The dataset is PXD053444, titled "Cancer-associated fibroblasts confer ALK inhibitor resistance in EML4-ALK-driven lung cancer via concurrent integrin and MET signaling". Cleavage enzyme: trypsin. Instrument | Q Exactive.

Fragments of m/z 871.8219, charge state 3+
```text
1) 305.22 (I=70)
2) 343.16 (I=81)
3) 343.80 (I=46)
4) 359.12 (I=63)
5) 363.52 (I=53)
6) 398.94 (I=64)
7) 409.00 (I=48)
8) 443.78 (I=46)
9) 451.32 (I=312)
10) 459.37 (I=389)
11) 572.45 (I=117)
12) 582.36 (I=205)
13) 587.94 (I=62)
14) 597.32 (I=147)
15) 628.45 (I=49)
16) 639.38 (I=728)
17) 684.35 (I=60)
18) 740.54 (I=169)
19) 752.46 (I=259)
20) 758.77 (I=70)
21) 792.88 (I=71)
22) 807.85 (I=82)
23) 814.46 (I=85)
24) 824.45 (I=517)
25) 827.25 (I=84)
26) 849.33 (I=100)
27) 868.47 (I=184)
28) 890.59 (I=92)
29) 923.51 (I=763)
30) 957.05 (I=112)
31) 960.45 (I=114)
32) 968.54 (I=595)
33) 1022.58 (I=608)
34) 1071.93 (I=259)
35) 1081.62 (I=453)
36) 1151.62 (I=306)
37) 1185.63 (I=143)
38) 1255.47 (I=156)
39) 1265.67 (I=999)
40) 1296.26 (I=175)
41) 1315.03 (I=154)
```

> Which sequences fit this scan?
1) (tmtpro)-YGLADVVENPGIITDIGMK(tmtpro), probability 0.99

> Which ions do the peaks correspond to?
451.32: y1
582.36: y2
639.38: y3
752.46: y4
968.54: y6
1081.62: y7
824.45: b5
923.51: b6
1022.58: b7
1151.62: b8
1265.67: b9
597.32: int(PGIITD)

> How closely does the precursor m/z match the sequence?
Using the theoretical m/z of 871.8200, one obtains an error of +2.2 ppm.